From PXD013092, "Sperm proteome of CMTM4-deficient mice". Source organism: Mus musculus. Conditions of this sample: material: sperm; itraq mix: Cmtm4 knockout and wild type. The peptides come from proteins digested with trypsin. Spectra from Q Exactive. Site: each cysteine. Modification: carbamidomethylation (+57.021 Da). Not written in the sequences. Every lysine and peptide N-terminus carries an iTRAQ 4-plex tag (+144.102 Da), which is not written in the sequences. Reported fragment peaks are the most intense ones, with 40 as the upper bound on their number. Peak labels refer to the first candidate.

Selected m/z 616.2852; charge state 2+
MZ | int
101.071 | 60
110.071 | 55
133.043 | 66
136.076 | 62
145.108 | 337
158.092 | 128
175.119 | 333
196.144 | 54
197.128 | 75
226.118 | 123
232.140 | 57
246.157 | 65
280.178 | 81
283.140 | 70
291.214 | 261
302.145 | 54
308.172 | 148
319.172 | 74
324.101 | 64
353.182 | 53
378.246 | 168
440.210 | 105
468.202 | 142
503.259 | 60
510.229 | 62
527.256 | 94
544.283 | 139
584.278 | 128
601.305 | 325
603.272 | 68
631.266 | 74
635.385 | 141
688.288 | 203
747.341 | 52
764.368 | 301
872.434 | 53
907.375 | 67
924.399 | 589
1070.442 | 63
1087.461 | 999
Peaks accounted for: y1 = 175.12; y3 = 319.17; y5 = 544.28; y6 = 601.31; y7 = 764.37; y8 = 924.40; b1 = 308.17; b2 = 468.20; b3 = 631.27; b4 = 688.29; y1-NH3 = 158.09; y3-NH3 = 302.15; y5-NH3 = 527.26; y6-NH3 = 584.28; y7-NH3 = 747.34; y8-NH3 = 907.38; a1 = 280.18; a2 = 440.21; a3 = 603.27; PQ internal = 226.12; GPQ internal = 283.14; CY internal = 324.10; imm Q = 101.07; imm C(cam) = 133.04; imm Y = 136.08; cleaved tag = 145.11
Likeliest peptide: YCYGPQGSR (99%)
PTMs: only the fixed ones
Elemental formula: C50[13C]3H78N15[15N]O16S
Calculated mass: 1230.5573 Da
Explained intensity: 64%
Bonds covered: 6 of 8
Source protein: Isoform 2 of Peptidyl-prolyl cis-trans isomerase FKBP8 (Fkbp8, O35465-2)
Organism: Mus musculus
Precursor neutral mass: 1230.556 Da